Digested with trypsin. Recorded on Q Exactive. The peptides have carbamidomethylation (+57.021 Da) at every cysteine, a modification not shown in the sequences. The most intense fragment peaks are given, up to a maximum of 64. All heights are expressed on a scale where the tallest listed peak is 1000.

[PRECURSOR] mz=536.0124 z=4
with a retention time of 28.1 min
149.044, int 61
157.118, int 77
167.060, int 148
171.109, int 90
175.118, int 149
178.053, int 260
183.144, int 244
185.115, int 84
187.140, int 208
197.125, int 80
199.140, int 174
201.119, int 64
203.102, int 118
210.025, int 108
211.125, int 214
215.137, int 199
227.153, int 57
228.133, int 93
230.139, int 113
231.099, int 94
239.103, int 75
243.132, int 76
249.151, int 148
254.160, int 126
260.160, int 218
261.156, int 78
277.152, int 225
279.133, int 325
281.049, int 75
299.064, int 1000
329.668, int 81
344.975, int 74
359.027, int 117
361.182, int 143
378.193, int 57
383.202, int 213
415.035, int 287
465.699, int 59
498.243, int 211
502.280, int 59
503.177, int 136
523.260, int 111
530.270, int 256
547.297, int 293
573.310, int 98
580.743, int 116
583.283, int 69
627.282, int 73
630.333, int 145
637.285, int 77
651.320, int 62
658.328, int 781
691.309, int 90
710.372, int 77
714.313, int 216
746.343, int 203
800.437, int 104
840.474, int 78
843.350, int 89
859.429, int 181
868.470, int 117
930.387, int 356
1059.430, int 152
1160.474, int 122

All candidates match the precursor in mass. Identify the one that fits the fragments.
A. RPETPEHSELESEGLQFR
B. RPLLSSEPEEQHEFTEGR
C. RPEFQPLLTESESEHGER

The peptide is RPEFQPLLTESESEHGER (C).

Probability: 99%
Assignments: y(1) (175.12), b(2) (254.16), b(5)²⁺ (329.67), y(3) (361.18), b(6)²⁺ (378.19), b(3) (383.20), y(8)²⁺ (465.70), y(4) (498.24), b(4) (530.27), y(10)²⁺ (580.74), y(5) (627.28), a(5) (630.33), y(11)²⁺ (637.29), b(5) (658.33), y(6) (714.31), a(7) (840.47), y(7) (843.35), b(7) (868.47), y(8) (930.39), y(9) (1059.43), y(10) (1160.47)